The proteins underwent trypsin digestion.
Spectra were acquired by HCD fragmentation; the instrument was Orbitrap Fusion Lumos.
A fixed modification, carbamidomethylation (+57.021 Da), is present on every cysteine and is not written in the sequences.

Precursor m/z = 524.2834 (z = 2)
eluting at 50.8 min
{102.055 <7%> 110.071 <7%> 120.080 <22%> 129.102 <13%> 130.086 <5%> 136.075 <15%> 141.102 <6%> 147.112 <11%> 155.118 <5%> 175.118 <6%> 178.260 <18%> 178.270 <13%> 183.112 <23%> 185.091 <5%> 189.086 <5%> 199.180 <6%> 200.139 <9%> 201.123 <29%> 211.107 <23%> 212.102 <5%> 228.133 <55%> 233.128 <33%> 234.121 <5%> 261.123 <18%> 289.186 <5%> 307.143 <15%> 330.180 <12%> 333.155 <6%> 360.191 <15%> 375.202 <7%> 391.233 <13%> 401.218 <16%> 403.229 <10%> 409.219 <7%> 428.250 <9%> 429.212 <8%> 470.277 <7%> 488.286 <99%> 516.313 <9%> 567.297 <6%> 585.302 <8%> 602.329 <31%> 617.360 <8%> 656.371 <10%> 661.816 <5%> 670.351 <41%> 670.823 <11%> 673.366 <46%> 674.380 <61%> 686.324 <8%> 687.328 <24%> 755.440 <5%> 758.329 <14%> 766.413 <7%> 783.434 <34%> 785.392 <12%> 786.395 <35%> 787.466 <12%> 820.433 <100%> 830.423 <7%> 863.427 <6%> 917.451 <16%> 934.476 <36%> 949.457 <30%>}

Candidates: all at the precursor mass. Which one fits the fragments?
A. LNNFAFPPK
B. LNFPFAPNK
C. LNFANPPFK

C: LNFANPPFK.

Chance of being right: 99%
Peak labels: y1 (147.11), y3 (391.23), y4 (488.29), y5 (602.33), y6 (673.37), y7 (820.43), y8 (934.48), b2 (228.13), b3 (375.20), y1-H2O (129.10), y1-NH3 (130.09), y4-H2O (470.28), y5-NH3 (585.30), y8-NH3 (917.45), b2-NH3 (211.11), b4-NH3 (429.21), a2 (200.14), internal-NP (212.10), internal-NFA (333.16), imm. F (120.08)
Likely interfering peptide: KQNLGELIGTLNAAK/3 at m/z 523.97, with y3 (289.19), y4 (403.23), y5 (516.31), y6 (617.36), b6 (670.35), y7 (674.38), b7 (783.43), y8 (787.47)